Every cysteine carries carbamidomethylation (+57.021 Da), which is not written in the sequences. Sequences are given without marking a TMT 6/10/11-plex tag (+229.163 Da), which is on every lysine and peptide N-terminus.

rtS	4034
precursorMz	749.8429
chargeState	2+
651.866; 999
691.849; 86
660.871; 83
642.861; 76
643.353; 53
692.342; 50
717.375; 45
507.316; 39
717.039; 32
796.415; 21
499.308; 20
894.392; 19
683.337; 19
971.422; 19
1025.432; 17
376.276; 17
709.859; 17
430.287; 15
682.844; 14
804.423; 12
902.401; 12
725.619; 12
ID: SLS[Phospho]NNS[Phospho]MK (probable)
PTMs: phosphorylation on S3 and phosphorylation on S6
Molecular formula: C50[13C]8H103N13[15N]2O24P2S
Calculated monoisotopic mass: 1497.6705 Da
Precursor mass error: +0.5 ppm
Cleavages seen: 4 of 7
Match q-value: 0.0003
Taxon: Plasmodium falciparum
Precursor neutral mass: 1497.671 Da
Fragment ions:
| m/z | ion |
|---|---|
| 376.276 | y1 |
| 430.287 | b2 |
| 499.308 | b3-98 |
| 507.316 | y2 |
| 804.423 | y5-98 |
| 894.392 | b6-98 |
| 902.401 | y5 |
| 971.422 | y6-98 |
| 1025.432 | b7-98 |

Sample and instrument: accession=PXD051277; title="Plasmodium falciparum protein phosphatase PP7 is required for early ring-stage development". Species: Plasmodium falciparum 3D7. Sample details: strain: 3D7 DiCre PP7-HA:loxP; material: schizonts (saponin-lysed parasite pellet); medium: RPMI 1640 with Albumax II in human erythrocytes; extract: SMOAC phosphopeptide enrichment, basic reversed-phase fractionation; tmt channels: vehicle (DMSO) vs rapamycin-induced PP7 disruption, 5 each; fraction: fraction 4. Proteins were proteolysed with trypsin. MS/MS on Orbitrap Eclipse, fragmentation by CID.